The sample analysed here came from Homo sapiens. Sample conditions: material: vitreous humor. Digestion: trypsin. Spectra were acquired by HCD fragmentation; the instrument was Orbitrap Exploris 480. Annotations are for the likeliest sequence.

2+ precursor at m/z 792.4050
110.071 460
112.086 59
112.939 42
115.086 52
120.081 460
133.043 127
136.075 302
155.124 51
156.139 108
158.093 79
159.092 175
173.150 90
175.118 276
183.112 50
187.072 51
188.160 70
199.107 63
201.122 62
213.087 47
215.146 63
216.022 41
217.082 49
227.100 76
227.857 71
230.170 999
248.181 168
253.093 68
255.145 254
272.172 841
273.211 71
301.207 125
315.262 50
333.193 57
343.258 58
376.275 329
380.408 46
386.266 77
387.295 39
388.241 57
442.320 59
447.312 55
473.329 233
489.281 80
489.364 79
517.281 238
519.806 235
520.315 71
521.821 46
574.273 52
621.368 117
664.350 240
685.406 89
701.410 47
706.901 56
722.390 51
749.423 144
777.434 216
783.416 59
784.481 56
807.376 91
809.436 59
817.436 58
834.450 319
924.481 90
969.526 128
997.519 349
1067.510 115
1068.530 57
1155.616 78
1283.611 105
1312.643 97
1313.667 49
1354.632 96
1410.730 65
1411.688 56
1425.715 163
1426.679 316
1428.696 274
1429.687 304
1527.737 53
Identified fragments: 112.09 [Imm-R-NH3], 120.08 [Imm-F], 136.08 [Imm-Y], 158.09 [y1-NH3], 159.09 [Imm-W], 175.12 [y1], 199.11 [internal EP-CO], 217.08 [internal SE], 227.10 [internal EP], 230.17 [tag ion], 255.15 [y2-NH3], 272.17 [y2], 273.21 [a1], 301.21 [b1], 388.24 [b2], 489.28 [a3], 517.28 [b3], 664.35 [b4], 777.43 [b5], 807.38 [y6], 834.45 [b6], 969.53 [a7], 997.52 [b7], 1283.61 [y10], 1312.64 [b9]
First choice: [TMT6plex]-ASEFLGYWEPR [very high]
Elemental formula: C72[13C]4H107N16[15N]O20
Precursor mass error: -1.8 ppm
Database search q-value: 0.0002
Source protein: Coagulation factor V (F5, P12259)
Position in protein: 1925-1935
Protein's organism: Homo sapiens
Neutral mass: 1582.795 Da
Order not shown by the fragments: W8-E9